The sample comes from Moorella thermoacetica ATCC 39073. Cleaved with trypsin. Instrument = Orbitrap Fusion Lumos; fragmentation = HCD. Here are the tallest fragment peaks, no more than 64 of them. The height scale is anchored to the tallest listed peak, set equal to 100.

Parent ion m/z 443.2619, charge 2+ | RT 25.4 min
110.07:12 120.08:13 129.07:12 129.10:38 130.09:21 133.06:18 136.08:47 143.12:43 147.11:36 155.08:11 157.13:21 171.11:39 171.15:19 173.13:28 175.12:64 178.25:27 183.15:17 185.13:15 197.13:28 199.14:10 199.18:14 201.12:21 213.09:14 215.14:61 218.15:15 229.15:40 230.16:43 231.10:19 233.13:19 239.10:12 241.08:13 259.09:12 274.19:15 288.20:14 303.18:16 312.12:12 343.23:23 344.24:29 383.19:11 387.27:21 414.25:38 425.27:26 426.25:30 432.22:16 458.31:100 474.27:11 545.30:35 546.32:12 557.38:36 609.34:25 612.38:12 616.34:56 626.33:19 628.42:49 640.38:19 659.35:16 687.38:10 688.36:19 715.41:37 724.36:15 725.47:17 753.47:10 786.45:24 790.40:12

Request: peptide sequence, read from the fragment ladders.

The 2+ precursor at m/z 443.2619 corresponds to a neutral mass of 884.509 Da.

Series: y; read from: C-terminus; start: water plus a proton (19.018):
y1 175.12: +156.10 = R
y ion 303.18: +128.06 = a mass that would fit Q, or A + G
y ion 432.22: +129.04 = E
y ion 545.30: +113.08 = L/I
y ion 616.34: +71.04 = A
y ion 715.41: +99.07 = V
y ion 786.45: +71.04 = A
Remaining mass between the last y ion and MH+: 99.07 = V

From the N-terminus, the b series, with one proton (1.007) as its origin:
b2 171.11: +170.10 = a mass that would fit A + V, or G + L/I
b ion 640.38: +469.27 = an unread stretch
From the last b ion to the whole peptide (MH+ - H2O): 227.13 = a mass that would fit A + R, or L/I + N, or Q + V

Given the precursor mass, the b ion at 640.38 and the y ion at 303.18 break bonds that are 57.04 apart: G
Given the precursor mass, the b ion at 640.38 and the y ion at 175.12 break bonds that are 71.02 apart: A

Peptide matched to the spectrum: VAVALEGAR, computed mass 884.508 Da. The masses do not tell L from I, so that choice is not read from the ladders.

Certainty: high
Annotated peaks: 175.12 y1 | 616.34 y6 | 143.12 a2 | 171.11 b2 | 715.41 y7 | 545.30 y5 | 786.45 y8 | 640.38 b7 | 432.22 y4 | 303.18 y3